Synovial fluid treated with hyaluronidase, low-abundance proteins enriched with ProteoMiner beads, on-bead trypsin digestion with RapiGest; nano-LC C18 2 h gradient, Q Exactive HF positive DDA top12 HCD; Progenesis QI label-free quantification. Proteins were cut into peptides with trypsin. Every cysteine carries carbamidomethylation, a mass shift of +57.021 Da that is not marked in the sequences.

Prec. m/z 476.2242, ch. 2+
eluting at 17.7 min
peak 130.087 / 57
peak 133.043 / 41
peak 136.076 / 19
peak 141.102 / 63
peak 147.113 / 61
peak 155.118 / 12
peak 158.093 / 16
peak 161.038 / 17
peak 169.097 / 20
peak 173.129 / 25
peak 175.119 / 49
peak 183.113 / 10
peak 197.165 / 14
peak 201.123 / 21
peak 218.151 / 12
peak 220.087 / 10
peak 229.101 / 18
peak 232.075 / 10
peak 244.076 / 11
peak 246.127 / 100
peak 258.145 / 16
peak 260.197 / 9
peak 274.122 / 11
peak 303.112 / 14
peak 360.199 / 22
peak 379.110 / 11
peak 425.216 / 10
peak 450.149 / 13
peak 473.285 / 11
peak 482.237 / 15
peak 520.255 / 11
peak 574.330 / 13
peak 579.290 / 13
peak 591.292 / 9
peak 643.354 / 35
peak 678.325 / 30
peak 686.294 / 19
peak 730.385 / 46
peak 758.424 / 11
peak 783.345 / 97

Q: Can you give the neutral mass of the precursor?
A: In daltons, 950.434, from (m/z − 1.00728) × 2.

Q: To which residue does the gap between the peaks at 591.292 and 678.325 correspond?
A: A difference of 87.033 is observed; it matches serine (S), residue mass 87.032.

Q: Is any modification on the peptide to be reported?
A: No.

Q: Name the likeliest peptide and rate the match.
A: {"CLSAACAAK": 0.99}

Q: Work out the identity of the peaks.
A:
130.09,y1-NH3
133.04,a1
147.11,y1
201.12,y2-NH3
218.15,y2
246.13,a2
274.12,b2
303.11,int(AAC)
520.26,y5
591.29,y6
678.33,y7

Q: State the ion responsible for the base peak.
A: m/z 246.127 is due to a2, that is, the first 2 residues (CL), charge 1+, minus CO.

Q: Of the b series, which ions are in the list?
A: b2.

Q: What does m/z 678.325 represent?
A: The ion observed at m/z 678.325 is y7. It represents the last 7 residues (SAACAAK), charge 1+.

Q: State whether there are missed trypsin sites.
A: No missed cleavages.